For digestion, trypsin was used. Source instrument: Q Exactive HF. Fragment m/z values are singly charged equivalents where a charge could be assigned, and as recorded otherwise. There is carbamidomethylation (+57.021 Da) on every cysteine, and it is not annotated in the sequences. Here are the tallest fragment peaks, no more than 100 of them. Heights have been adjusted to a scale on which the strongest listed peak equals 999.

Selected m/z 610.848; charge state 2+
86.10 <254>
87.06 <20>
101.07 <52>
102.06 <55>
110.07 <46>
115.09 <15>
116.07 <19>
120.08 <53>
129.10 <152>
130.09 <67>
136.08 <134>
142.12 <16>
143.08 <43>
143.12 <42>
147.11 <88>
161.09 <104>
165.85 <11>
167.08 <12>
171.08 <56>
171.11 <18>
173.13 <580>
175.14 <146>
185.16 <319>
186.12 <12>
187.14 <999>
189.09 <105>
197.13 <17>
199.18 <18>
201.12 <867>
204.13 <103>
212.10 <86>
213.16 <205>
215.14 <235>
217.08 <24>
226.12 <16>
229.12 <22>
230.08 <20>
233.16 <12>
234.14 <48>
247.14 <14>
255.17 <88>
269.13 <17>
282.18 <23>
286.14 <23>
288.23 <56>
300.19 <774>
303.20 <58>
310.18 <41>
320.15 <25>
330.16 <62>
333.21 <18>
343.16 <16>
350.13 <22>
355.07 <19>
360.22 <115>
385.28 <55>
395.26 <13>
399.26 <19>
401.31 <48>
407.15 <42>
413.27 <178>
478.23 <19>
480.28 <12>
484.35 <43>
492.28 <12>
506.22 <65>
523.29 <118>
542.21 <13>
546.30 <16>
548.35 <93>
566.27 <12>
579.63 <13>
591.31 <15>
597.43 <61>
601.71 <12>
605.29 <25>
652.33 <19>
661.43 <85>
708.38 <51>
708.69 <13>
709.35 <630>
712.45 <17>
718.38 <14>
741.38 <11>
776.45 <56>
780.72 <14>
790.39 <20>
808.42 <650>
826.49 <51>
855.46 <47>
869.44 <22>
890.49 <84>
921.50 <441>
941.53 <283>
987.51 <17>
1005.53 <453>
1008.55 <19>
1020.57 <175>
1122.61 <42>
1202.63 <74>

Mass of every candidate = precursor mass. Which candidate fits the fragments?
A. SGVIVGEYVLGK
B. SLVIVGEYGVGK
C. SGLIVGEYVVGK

Option B, SLVIVGEYGVGK.

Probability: 0.99
Labelled peaks: {"86.10": "immonium L/I", "102.06": "immonium E", "129.10": "y1-H2O", "130.09": "y1-NH3", "136.08": "immonium Y", "147.11": "y1", "173.13": "a2", "185.16": "internal LV-CO", "186.12": "y2-H2O", "201.12": "b2", "204.13": "y2", "213.16": "internal LV", "282.18": "b3-H2O", "286.14": "internal VGE", "300.19": "b3", "303.20": "y3", "350.13": "internal GEY", "360.22": "y4", "385.28": "a4", "395.26": "b4-H2O", "407.15": "internal GEYG", "413.27": "b4", "523.29": "y5", "652.33": "y6", "709.35": "y7", "808.42": "y8", "921.50": "y9", "1020.57": "y10"}